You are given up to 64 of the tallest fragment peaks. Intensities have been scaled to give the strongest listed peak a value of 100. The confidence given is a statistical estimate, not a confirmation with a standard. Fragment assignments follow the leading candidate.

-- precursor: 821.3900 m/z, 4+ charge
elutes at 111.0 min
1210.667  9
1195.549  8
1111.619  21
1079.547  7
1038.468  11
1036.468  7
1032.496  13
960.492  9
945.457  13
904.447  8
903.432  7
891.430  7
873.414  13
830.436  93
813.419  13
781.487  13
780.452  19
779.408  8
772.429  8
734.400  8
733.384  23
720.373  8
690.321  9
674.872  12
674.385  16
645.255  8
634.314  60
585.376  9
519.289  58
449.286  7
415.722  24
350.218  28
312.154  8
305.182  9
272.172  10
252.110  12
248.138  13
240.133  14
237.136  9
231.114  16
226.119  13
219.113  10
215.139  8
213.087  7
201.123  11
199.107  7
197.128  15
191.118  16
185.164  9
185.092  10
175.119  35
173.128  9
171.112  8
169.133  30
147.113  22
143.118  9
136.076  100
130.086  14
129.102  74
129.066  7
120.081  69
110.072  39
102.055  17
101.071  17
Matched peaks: {"y1": 175.119, "y5": 519.289, "y6": 634.314, "y7": 733.384, "y8": 830.436, "y8++": 415.722, "y9": 945.457, "y10": 1032.496, "y11": 1195.549, "b28+++": 1036.468, "b8-NH3": 873.414, "a1": 101.071, "a2": 248.138, "internal-PV-CO": 169.133, "internal-TV-CO": 173.128, "internal-DP-CO": 185.092, "internal-PV": 197.128, "internal-TV": 201.123, "internal-DP": 213.087, "internal-DPV": 312.154, "imm. E": 102.055, "imm. F": 120.081, "imm. Y": 136.076}
Suggested sequence: QFSANDKVYTVEKADNFEYSDPVDGSISR isolated at M+1
Probability correct: 0.85
Other candidates: nothing close
PTMs: none
Elemental formula: C143H213N37O52
Calculated mass: 3280.5160 Da
Share of listed intensity explained: 54%
Bonds covered: 8 of 28
From protein: Phosphoglucomutase-1 (PGM1, P36871)
Position in protein: 458-486

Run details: Organism(s): Homo sapiens. Experimental condition: material: peripheral blood mononuclear cells; treatment: untreated control; extract: cytoplasmic proteins; method: LC-MS/MS, Q Exactive. Proteolysis was carried out with trypsin. Ion dissociation was performed by HCD.